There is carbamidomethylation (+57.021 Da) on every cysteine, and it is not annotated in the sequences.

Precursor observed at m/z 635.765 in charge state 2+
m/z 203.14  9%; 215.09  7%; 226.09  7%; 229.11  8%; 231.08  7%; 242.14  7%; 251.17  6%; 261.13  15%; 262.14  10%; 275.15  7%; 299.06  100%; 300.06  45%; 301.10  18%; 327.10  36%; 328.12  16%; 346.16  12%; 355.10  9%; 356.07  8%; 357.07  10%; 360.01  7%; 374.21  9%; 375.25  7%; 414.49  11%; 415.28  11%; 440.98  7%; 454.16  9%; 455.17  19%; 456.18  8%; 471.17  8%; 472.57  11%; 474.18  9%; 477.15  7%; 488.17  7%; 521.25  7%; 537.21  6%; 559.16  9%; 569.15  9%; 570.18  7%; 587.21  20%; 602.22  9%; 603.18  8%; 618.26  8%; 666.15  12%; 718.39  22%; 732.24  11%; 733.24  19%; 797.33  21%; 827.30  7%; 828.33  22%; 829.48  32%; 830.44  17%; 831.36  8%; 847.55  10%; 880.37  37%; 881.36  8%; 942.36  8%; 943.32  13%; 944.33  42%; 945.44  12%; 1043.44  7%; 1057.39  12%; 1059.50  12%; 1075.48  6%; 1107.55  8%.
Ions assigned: 537.21 = y4 | 666.15 = y5 | 797.33 = y6 | 944.33 = y7 | 472.57 = y7(2+) | 1107.55 = y8 | 327.10 = b2 | 474.18 = b3 | 587.21 = b4-H2O | 299.06 = a2 | 945.44 = y7+i
Candidates:
- YYFMEM[+15.9949]NTR, weak
- YYFM[+15.9949]EMNTR, weak
Too few site-determining ions to place the modification firmly.
Protein: Biotin carboxylase 1 (accC1, P49787); Residues: 285-293; Species: Bacillus subtilis; Neutral mass: 1269.515 Da

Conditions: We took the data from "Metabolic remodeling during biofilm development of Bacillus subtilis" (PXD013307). Species: Bacillus subtilis subsp. subtilis NCIB 3610 = ATCC 6051 = DSM 10. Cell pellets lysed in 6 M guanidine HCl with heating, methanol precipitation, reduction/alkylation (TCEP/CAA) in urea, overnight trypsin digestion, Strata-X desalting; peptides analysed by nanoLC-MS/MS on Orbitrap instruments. The sample: strain: NCIB 3610; material: pellicle biofilm cells; time: 32 h. The digestion used trypsin. The peptide ions were fragmented by HCD. The fragment scans are low resolution (about ±0.5 m/z).